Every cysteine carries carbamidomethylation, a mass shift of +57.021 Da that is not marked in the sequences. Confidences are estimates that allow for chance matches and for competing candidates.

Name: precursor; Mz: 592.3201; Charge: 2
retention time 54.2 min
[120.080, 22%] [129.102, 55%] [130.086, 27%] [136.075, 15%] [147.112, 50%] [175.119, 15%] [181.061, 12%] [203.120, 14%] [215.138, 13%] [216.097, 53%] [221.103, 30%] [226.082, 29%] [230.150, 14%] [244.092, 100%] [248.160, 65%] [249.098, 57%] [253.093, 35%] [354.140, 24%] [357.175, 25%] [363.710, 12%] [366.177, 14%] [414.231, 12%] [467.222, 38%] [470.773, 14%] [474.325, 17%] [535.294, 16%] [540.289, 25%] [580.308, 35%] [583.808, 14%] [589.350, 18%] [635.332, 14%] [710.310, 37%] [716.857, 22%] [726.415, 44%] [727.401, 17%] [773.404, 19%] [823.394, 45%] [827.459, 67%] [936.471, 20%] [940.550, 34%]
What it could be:
  NELTHDIITK [99%]
Modifications: none; Chemical formula: C51H86N14O18; Monoisotopic mass: 1182.6245 Da; Share of listed intensity explained: 75%; Cleavages seen: 9 of 9; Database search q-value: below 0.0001; Protein: Alpha-1-antitrypsin (SERPINA1, P01009); Position in protein: 289-298; Species: Homo sapiens; Cleavage: one end was not made by the enzyme; Residues the ladder does not order: none
Identified fragments: 129.102: y1-18, 130.086: y1-17, 147.112: y1, 215.138: internal LT, 216.097: a2, 226.082: b2-18, 230.150: y2-18, 244.092: b2, 248.160: y2, 253.093: internal HD, 354.140: internal THD, 357.175: b3, 363.710: y6^2, 366.177: internal HDI, 414.231: y7^2, 467.222: internal LTHD, 470.773: y8^2, 474.325: y4, 535.294: y9^2, 583.808: p-17^2, 589.350: y5, 710.310: b6, 726.415: y6, 823.394: b7, 827.459: y7, 936.471: b8, 940.550: y8

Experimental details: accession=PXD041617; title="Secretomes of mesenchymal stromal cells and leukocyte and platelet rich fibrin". The sample was taken from Homo sapiens. The study compares the secreted proteome of human bone marrow mesenchymal stromal cells with that of leukocyte- and platelet-rich fibrin, an established growth-factor therapy, in the context of wound healing and regeneration. Conditioned media from three donors per group were analysed by label-free quantitative proteomics, with an additional pooled sample per group. The protease here was trypsin. Measured on LTQ Orbitrap Elite (HCD).